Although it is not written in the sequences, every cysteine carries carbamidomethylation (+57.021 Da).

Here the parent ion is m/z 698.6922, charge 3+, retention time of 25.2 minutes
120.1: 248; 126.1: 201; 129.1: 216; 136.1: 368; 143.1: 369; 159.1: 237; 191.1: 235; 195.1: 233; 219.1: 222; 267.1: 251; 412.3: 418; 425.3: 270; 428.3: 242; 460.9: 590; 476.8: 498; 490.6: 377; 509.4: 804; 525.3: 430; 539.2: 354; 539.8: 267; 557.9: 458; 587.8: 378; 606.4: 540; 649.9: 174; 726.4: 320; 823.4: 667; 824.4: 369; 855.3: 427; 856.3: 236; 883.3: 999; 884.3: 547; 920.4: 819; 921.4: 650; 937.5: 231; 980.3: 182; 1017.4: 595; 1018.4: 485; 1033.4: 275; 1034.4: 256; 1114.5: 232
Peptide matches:
- MYGRDPYPPPPPPPPFLR (fairly confident, 90%)
Modifications: none
Calculated monoisotopic mass: 2093.0557 Da
Precursor mass error: -0.4 ppm
Bonds covered: 6 of 17
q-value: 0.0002
From protein: RNA-binding protein lark (lark, Q94901)
Location: 209-226
Observed mass: 2093.055 Da
Matched peaks:
m/z 883.3: b7
m/z 920.4: y8
m/z 509.4: y9 2+
m/z 823.4: y7
m/z 1017.4: y9
m/z 460.9: y8 2+
m/z 884.3: b7 isotope
m/z 606.4: y11 2+
m/z 1018.4: y9 isotope
m/z 557.9: y10 2+
m/z 412.3: y7 2+
m/z 587.8: b10 2+
m/z 490.6: b8 2+
m/z 824.4: y7 isotope
m/z 136.1: imm Y
m/z 539.2: b9 2+
m/z 726.4: y6
m/z 267.1: a2 or y4 2+
m/z 120.1: imm F
m/z 1114.5: y10
m/z 980.3: b8

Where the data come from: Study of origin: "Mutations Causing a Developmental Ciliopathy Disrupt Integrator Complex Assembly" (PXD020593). Species listed for the study: Drosophila melanogaster and Homo sapiens. Peptides were produced with trypsin as the protease. The instrument was Orbitrap Fusion. Fragment m/z values are accurate only to about 0.5.